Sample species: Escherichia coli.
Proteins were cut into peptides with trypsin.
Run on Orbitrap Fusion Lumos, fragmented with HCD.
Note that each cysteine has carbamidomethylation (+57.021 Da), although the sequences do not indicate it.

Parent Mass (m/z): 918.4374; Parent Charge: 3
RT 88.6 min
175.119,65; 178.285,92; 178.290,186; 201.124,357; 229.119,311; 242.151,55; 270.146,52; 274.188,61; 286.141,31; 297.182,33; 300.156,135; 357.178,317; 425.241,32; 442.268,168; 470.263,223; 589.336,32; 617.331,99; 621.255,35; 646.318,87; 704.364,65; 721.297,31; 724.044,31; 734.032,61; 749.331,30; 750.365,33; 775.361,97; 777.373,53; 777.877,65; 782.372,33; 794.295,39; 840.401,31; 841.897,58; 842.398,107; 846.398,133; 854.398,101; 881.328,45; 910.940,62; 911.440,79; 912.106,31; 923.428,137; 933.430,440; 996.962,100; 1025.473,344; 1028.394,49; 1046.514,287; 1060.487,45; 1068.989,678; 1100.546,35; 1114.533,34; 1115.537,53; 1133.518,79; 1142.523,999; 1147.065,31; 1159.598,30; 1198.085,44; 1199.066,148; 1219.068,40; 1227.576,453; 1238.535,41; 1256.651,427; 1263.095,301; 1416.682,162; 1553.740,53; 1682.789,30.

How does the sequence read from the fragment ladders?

Taking the precursor at m/z 918.4374 with its charge of 3+, we get a neutral mass of 2752.290 Da.

y series read C-terminus first; origin at water plus a proton (19.018):
y1 175.119: +156.101 = R
y2 274.188: +99.069 = V
y 646.318: +372.130 = residues left unassigned
y 775.361: +129.043 = E
y 846.398: +71.037 = A
y 933.430: +87.032 = S
y 1046.514: +113.084 = L/I
y 1159.598: +113.084 = L/I
y 1256.651: +97.053 = P
y 1416.682: +160.031 = C(+57.02)
y 1553.740: +137.058 = H
y 1682.789: +129.049 = E
Between the last y ion and the whole peptide (MH+): 1070.51 = residues left unassigned

From the N-terminus, the b series, with one proton (1.007) as its origin:
b2 229.119: +228.112 = possibly D + L/I, or E + V, or M + P
b3 300.156: +71.037 = A
b4 357.178: +57.022 = G
b5 470.263: +113.085 = L/I
b6 617.331: +147.068 = F
b7 704.364: +87.033 = S

From b 704.364, y 1682.789 and the neutral mass: 367.15 = residues left unassigned

So far the sequence reads [228.112]AGLFS[367.15]EHCPLLSAE[372.130]VR, with masses in place of the unread parts. Each L may be isoleucine.

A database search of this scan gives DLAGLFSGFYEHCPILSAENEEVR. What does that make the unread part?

The gap of 228.112 is DL, calculated 228.111.
The gap of 367.15 is GFY, calculated 367.153.
The gap of 372.130 is NEE, calculated 372.128.
Peptide mass: 2752.280 Da (calculated).

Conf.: confident
Ion assignments: {"175.12": "y1", "201.12": "a2", "229.12": "b2", "242.15": "internal LAG", "274.19": "y2", "300.16": "b3", "357.18": "b4", "442.27": "a5", "470.26": "b5", "589.34": "a6", "617.33": "b6", "646.32": "y5", "704.36": "b7", "749.33": "b13(2+)", "775.36": "y6", "777.37": "y13(2+)", "777.88": "y13(2+) 13C", "841.90": "y14(2+)", "842.40": "y22(3+)", "846.40": "y7", "854.40": "b15(2+)", "910.94": "b16(2+)", "911.44": "b16(2+) 13C", "923.43": "y15(2+)", "933.43": "y8", "996.96": "y16(2+)", "1025.47": "y17(2+)", "1046.51": "y9", "1068.99": "y18(2+)", "1133.52": "y19-H2O(2+)", "1142.52": "y19(2+)", "1159.60": "y10", "1199.07": "y20(2+)", "1219.07": "y21-NH3(2+)", "1227.58": "y21(2+)", "1256.65": "y11", "1263.10": "y22(2+)", "1416.68": "y12", "1553.74": "y13", "1682.79": "y14"}